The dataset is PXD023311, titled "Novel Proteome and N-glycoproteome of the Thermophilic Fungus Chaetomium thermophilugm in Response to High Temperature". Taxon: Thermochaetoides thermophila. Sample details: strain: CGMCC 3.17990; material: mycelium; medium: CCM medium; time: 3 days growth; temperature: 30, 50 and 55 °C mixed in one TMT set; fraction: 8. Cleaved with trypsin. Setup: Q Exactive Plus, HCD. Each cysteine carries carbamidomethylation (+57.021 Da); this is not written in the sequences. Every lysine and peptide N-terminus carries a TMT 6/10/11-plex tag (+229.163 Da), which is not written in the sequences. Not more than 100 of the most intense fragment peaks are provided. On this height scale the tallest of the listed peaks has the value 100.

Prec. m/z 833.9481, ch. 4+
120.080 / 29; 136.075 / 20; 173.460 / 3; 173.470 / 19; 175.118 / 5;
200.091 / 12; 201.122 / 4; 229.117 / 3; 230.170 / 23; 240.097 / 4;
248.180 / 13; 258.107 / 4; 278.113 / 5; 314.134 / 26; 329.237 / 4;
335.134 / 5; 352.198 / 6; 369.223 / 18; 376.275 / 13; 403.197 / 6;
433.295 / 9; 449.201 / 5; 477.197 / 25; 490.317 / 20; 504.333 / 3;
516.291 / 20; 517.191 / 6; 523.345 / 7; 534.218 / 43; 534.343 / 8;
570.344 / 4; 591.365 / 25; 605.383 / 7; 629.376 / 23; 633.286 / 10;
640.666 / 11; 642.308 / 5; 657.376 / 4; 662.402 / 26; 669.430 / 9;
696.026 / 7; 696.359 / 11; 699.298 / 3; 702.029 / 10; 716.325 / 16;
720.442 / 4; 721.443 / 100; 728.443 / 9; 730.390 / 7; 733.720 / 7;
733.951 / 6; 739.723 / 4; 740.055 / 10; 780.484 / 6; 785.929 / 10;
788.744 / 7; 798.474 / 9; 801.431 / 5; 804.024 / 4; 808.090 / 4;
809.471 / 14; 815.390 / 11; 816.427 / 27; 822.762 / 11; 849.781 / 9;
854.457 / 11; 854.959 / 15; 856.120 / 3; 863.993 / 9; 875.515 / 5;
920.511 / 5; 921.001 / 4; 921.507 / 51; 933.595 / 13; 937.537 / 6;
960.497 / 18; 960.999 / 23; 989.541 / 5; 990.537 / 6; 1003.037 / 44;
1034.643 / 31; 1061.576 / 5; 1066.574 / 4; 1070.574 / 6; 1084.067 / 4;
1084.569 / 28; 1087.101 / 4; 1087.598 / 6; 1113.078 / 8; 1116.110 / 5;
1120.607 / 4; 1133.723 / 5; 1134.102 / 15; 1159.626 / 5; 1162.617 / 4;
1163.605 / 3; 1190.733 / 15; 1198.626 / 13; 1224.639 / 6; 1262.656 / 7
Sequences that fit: no confident match
Neutral mass: 3331.763 Da